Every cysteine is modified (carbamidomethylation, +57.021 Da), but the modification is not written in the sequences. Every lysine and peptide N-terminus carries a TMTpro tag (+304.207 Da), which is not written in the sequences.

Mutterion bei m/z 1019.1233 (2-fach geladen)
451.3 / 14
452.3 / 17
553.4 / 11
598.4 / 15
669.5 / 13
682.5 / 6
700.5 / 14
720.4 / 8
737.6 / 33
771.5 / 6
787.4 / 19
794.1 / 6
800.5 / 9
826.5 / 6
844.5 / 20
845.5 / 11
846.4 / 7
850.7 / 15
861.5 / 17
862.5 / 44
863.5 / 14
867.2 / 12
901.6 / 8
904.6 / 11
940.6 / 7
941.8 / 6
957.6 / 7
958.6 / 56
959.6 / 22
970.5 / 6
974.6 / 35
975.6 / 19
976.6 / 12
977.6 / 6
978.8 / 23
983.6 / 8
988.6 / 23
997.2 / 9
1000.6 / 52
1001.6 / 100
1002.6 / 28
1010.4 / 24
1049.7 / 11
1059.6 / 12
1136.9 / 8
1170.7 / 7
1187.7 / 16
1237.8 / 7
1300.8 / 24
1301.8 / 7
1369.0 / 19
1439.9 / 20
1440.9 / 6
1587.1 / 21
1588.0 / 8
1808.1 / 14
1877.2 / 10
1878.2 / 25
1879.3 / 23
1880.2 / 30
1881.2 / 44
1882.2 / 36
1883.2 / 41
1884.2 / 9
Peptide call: KIQASTMAFK
Confidence: almost certain
Chemical formula: C74[13C]21H160N16[15N]6O23S; Calculated monoisotopic mass: 2036.2274 Da; Explained intensity: 30%; Bond coverage: 9 of 9; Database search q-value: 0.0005; Source protein: Transgelin-2 (TAGLN2, P37802); Neutral mass: 2036.232 Da
Peak labels: y2 598.4, y3 669.5, y4 800.5, y5 901.6, y6 988.6, y7 1059.6, y8 1187.7, y9 1300.8, b1 737.6, b2 850.7, b3 978.8, b4 1049.7, b5 1136.9, b6 1237.8, b7 1369.0, b8 1439.9, b9 1587.1, b9 2+ 794.1, y6-H2O 970.5, y8-NH3 1170.7, y1 or y5 2+ 451.3, precursor-H2O 2+ 1010.4, y9 isotope 1301.8, b8 isotope 1440.9, b9 isotope 1588.0

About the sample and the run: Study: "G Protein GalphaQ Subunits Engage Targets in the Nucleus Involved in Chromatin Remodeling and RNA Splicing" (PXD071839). Material from Homo sapiens was analysed. The sample: strain: HEK293A; material: cells; extract: streptavidin pulldown of biotinylated proteins; multiplexed conditions: Galphaq(Q209L)-TurboID, Galphaq(wild type)-TurboID, TurboID-CaaX control. The proteins underwent trypsin digestion. Peptides were fragmented with CID and the spectra were recorded on Orbitrap Fusion. Low-resolution MS/MS; allow 0.5 m/z on fragment masses.